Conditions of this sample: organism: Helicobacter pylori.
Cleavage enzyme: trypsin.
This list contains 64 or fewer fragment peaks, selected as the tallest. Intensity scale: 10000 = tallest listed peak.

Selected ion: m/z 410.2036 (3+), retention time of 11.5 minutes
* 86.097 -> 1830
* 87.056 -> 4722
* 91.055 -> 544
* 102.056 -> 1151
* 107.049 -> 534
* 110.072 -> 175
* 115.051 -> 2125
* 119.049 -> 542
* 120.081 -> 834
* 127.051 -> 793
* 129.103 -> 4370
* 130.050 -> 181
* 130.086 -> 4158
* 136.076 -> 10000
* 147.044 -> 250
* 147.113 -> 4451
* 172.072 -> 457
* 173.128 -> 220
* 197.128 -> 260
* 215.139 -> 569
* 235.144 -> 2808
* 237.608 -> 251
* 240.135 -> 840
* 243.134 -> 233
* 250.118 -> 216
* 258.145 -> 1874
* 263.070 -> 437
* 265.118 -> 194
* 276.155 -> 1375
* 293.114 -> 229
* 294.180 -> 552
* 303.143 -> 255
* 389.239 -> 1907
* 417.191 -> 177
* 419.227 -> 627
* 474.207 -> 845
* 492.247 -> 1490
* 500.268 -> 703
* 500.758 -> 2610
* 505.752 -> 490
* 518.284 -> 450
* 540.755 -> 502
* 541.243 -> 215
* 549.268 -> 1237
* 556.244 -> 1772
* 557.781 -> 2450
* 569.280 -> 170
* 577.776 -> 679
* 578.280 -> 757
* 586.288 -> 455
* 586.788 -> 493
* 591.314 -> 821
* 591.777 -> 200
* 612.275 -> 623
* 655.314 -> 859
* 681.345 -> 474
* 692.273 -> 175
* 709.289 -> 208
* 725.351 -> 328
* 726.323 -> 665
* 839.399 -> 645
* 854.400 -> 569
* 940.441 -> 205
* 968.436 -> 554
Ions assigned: 147.113 y1 +K, 276.155 y2 +E, 389.239 y3 +L, 518.284 y4 +E, 681.345 y5 +Y, 419.227 y6^2 +R, 500.758 y7^2 +Y, 557.781 y8^2 +N, 586.288 y9^2 +G, 115.051 b2 +GG, 129.103 y1-H2O, 130.086 y1-NH3, 258.145 y2-H2O, 500.268 y4-H2O, 492.247 y7-NH3^2, 549.268 y8-NH3^2, 577.776 y9-NH3^2, 87.056 a2, 172.072 int GN, 215.139 int EL-CO, 243.134 int EL, 265.118 int YE-CO, 293.114 int YE, 612.275 int YRYE, 86.097 immonium L/I, 102.056 immonium E, 136.076 immonium Y, 578.280 y9-NH3^2+i, 586.788 y9^2+i
What it could be:
  GGNYRYELEK (almost certain)
Mods: none | Elemental formula: C54H81N15O18 | Calculated mass: 1227.5884 Da | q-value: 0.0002 | Order not fixed by the main ion series: none